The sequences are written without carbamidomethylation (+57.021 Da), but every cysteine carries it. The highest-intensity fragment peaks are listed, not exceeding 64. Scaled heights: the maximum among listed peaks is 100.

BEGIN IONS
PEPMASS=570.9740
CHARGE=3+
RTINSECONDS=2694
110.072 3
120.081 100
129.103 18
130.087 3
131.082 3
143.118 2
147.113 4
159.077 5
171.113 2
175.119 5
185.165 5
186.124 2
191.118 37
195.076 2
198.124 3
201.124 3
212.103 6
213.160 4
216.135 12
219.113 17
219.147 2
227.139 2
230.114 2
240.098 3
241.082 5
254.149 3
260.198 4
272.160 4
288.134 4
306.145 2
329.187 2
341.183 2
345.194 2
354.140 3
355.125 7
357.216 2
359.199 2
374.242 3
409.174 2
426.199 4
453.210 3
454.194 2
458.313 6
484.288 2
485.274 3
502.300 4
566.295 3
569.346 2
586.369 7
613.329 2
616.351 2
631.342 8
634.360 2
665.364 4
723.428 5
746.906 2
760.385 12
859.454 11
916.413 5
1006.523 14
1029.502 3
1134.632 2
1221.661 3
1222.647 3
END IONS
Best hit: FASALSKFVEEQNLK, probability 99%
Intensity explained: 73% | Measured neutral mass: 1709.900 Da | Order not shown by the fragments: F1-A2, A4-L5, S6-K7
Peak identities: 147.113 y(1); 260.198 y(2); 374.242 y(3); 502.300 y(4); 631.342 y(5); 760.385 y(6); 859.454 y(7); 1006.523 y(8); 1221.661 y(10); 746.906 y(13)++; 219.113 b(2); 306.145 b(3); 129.103 y(1)-H2O; 130.087 y(1)-NH3; 357.216 y(3)-NH3; 484.288 y(4)-H2O; 485.274 y(4)-NH3; 613.329 y(5)-H2O; 288.134 b(3)-H2O; 191.118 a(2); 131.082 int. AS-CO; 159.077 int. AS; 198.124 int. SK-H2O; 201.124 int. LS; 212.103 int. ASA-H2O; 216.135 int. SK; 230.114 int. ASA; 254.149 int. SAL-H2O; 272.160 int. SAL; 120.081 imm. F

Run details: Sample species: Homo sapiens. Digestion was done with trypsin. Spectra were acquired by HCD fragmentation.